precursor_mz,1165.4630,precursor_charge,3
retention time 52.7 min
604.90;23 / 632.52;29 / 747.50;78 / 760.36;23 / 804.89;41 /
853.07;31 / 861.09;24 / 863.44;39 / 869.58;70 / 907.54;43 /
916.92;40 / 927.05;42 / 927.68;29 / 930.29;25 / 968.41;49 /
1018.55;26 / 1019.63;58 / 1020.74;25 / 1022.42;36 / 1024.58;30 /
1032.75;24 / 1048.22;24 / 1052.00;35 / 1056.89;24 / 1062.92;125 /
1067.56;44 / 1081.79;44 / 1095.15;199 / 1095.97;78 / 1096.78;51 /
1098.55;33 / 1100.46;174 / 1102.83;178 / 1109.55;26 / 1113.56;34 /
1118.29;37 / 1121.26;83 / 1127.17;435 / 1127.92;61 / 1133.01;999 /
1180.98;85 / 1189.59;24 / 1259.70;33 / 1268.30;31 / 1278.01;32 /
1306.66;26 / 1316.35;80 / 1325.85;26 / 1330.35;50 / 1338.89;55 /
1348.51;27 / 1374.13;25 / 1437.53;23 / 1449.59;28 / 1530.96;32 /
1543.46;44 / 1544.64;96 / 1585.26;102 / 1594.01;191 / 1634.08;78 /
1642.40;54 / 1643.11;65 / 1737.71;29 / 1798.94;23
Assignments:
632.52: y5
760.36: y6
804.89: y14^2
863.44: b7
869.58: y15^2
907.54: y7
927.05: y16^2
968.41: y17-H3PO4^2
1019.63: b9
1020.74: b9 13C
1022.42: y8
1062.92: y27-H3PO4^3 or y26^3
1095.15: b19-H3PO4^2
1109.55: y19-H3PO4^2
1133.01: parent-H3PO4^3
1189.59: y20-H3PO4^2
1316.35: y22^2
1544.64: b13-H3PO4
1585.26: y26-H2O^2
1594.01: y26^2 or y27-H3PO4^2
1737.71: y15
Rank 1: LPPTFFC(cam)GVC(cam)S(ph)DT(ph)DEDNGNGEDFQSELRK (98%)
Modified residues: carbamidomethylation on C7, carbamidomethylation on C10, phosphorylation on S11 and phosphorylation on T13; Elemental formula: C140H210N38O59P2S2; Precursor error: +4.4 ppm; Intensity explained: 49%; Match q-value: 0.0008; Species: Mus musculus; Measured neutral mass: 3493.367 Da

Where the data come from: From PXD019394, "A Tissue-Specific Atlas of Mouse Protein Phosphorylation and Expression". The sample was obtained from Mus musculus. The sample: run type: fraction series; material: testis; extract: phosphopeptides, SCX-IMAC enrichment; fraction: 5. Cleavage enzyme: trypsin. Note that the data were acquired on LTQ Orbitrap with CID fragmentation. MS2 resolution: low (0.5 m/z tolerance).